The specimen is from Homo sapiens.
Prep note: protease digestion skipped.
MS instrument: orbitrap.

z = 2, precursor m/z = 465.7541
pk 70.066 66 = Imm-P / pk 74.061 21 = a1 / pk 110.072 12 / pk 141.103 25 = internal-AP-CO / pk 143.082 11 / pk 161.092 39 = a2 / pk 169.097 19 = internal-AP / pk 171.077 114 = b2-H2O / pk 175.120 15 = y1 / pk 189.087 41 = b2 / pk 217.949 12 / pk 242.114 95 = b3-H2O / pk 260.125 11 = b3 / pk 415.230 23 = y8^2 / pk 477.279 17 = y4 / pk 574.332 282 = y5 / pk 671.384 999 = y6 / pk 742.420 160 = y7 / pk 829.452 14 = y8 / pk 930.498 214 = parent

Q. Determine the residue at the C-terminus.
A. Arginine, written R.

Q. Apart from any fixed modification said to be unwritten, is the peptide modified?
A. None.

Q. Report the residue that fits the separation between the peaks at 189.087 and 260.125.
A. The difference is 71.038, which corresponds to alanine (A), residue mass 71.037.

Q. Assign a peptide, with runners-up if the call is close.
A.
1. TSAPPSKSR [confident, 99%]

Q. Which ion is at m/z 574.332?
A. mz=574.332; ion=y5; description=the last 5 residues (PSKSR), charge 1+

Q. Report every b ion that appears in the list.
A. b2 and b3.

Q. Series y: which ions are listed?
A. y1, y4, y5, y6, y7 and y8.

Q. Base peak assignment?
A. m/z 671.384 is y6: the last 6 residues (PPSKSR), charge 1+.